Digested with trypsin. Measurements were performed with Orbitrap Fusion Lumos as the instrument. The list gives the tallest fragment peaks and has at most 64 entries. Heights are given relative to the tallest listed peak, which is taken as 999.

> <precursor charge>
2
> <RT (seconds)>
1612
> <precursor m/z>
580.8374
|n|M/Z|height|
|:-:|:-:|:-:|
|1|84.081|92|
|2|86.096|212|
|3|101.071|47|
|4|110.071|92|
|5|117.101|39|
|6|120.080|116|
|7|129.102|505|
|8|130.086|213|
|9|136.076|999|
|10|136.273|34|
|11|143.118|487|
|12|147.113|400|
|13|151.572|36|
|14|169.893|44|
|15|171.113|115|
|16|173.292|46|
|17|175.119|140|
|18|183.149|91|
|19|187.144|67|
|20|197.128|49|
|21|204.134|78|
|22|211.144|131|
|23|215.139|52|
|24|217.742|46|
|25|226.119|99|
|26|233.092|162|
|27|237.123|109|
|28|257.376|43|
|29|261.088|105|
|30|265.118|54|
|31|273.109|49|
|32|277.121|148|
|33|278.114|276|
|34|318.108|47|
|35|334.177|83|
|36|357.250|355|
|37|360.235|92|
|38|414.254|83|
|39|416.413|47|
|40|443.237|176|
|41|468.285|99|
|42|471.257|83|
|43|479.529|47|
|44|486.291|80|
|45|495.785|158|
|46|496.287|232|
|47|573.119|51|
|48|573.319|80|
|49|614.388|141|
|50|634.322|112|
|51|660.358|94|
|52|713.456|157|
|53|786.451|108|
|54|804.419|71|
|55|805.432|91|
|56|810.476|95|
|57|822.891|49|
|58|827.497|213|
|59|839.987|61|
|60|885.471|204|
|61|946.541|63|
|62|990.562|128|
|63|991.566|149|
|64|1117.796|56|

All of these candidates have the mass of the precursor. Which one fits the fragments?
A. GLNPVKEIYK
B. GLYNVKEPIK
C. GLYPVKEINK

Selected: B, GLYNVKEPIK.

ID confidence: 99%
Fragment annotation:
y1 147.113
y3 357.250
y4 486.291
y5 614.388
y6 713.456
y7 827.497
y7++ 414.254
y8 990.562
y8++ 495.785
b2 171.113
b3 334.177
b7 804.419
y1-H2O 129.102
y1-NH3 130.086
y4-H2O 468.285
y7-NH3 810.476
a2 143.118
int PI-CO 183.149
int PI 211.144
int YN 278.114
int NVKE 471.257
Imm-K-NH3 84.081
Imm-L/I 86.096
Imm-Y 136.076
y8 iso1 991.566